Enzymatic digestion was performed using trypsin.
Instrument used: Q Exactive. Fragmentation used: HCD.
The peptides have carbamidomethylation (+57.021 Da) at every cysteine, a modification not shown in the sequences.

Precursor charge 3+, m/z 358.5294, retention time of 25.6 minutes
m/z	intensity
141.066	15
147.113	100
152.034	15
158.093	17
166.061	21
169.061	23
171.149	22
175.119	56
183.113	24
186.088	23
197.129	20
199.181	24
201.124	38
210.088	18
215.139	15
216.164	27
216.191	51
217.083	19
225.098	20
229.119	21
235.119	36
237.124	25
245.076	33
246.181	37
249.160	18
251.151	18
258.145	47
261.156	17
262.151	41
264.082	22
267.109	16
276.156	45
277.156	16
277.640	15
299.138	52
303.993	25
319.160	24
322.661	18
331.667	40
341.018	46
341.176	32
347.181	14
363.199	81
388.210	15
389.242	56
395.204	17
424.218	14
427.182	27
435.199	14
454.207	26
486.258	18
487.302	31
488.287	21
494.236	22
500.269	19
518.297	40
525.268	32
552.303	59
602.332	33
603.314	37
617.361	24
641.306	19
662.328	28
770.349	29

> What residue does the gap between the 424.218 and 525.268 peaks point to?
The peaks are 101.050 apart, matching threonine (T) with residue mass 101.048.

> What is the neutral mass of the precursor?
1072.566 Da, the result of (m/z minus 1.00728) times 3.

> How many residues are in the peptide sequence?
The peptide is 9 residues long.

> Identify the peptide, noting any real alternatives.
1) GQLIHTYNK, probability 99%

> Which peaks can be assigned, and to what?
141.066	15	?
147.113	100	y1
152.034	15	?
158.093	17	a2
166.061	21	?
169.061	23	b2-NH3
171.149	22	?
175.119	56	?
183.113	24	?
186.088	23	b2
197.129	20	?
199.181	24	?
201.124	38	?
210.088	18	?
215.139	15	?
216.164	27	?
216.191	51	?
217.083	19	?
225.098	20	?
229.119	21	?
235.119	36	?
237.124	25	?
245.076	33	?
246.181	37	?
249.160	18	?
251.151	18	?
258.145	47	?
261.156	17	y2
262.151	41	?
264.082	22	?
267.109	16	?
276.156	45	?
277.156	16	?
277.640	15	?
299.138	52	?
303.993	25	?
319.160	24	?
322.661	18	y5-H2O++
331.667	40	y5++
341.018	46	?
341.176	32	?
347.181	14	?
363.199	81	?
388.210	15	y6++
389.242	56	?
395.204	17	?
424.218	14	y3
427.182	27	?
435.199	14	?
454.207	26	?
486.258	18	?
487.302	31	?
488.287	21	?
494.236	22	?
500.269	19	y8-NH3++
518.297	40	?
525.268	32	y4
552.303	59	?
602.332	33	?
603.314	37	?
617.361	24	?
641.306	19	?
662.328	28	y5
770.349	29	?

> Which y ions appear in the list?
y1, y2, y3, y4, y5 and y6.